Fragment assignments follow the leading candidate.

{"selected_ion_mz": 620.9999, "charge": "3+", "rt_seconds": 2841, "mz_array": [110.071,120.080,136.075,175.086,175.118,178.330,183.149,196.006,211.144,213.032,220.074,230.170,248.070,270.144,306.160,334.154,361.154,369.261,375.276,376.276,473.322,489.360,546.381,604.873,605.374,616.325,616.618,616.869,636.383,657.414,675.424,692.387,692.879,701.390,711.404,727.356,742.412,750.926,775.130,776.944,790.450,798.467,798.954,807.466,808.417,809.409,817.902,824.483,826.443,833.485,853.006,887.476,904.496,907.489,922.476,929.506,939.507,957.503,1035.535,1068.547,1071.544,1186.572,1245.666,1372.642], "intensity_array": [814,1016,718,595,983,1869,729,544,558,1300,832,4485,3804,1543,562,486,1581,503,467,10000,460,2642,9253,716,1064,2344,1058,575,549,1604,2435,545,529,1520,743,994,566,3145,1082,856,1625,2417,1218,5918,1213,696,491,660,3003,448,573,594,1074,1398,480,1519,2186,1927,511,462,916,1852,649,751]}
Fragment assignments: {"y1": 376.276, "y2": 489.360, "y3": 546.381, "y4": 675.424, "y5": 790.450, "y6": 904.496, "y7": 1035.535, "y9": 1245.666, "y10++": 701.390, "y11++": 750.926, "y12++": 807.466, "y13++": 887.476, "b2": 248.070, "b3": 361.154, "b5": 616.325, "b8": 957.503, "b9": 1071.544, "b10": 1186.572, "b12": 1372.642, "y4-H2O": 657.414, "y10-H2O++": 692.387, "y10-NH3++": 692.879, "y11-NH3++": 742.412, "y12-H2O++": 798.467, "y12-NH3++": 798.954, "a2": 220.074, "a8": 929.506, "int(PL-CO)": 183.149, "int(PL)": 211.144, "int(LVR)": 369.261, "cleaved tag": 230.170}
Best match: SC(cam)LVRPLMNDEGLK(tmt)
Conf.: high
Precursor error: -1.2 ppm | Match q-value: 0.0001 | Organism: Homo sapiens | Measured neutral mass: 1859.978 Da | Order not shown by the fragments: P6-L7

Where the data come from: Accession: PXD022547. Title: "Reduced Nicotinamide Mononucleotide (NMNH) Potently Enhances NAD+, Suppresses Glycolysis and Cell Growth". Sample species: Homo sapiens. Sample details: material: cultured cells. Digested with trypsin. The instrument in this experiment was Orbitrap Fusion Lumos; ions were fragmented by HCD.